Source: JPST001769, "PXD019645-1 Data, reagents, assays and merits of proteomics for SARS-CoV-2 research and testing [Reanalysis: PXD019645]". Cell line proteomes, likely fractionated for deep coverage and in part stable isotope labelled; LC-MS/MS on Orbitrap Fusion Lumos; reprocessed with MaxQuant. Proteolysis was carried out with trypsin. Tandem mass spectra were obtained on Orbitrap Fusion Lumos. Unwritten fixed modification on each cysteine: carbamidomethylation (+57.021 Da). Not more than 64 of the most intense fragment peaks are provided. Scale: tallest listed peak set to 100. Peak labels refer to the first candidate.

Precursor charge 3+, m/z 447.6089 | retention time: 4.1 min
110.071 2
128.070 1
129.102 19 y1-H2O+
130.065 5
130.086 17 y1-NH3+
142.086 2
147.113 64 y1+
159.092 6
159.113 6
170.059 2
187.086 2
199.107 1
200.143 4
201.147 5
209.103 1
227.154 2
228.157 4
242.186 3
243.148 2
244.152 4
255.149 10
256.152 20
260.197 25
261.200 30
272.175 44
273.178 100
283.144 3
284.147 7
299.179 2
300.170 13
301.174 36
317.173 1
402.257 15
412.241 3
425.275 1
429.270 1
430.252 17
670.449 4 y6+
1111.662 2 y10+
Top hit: KTPESKPTILVK (highly likely)
PTMs: none | Monoisotopic mass: 1339.8075 Da | Mass error: -2.0 ppm | Explained intensity: 22% | Measured neutral mass: 1339.805 Da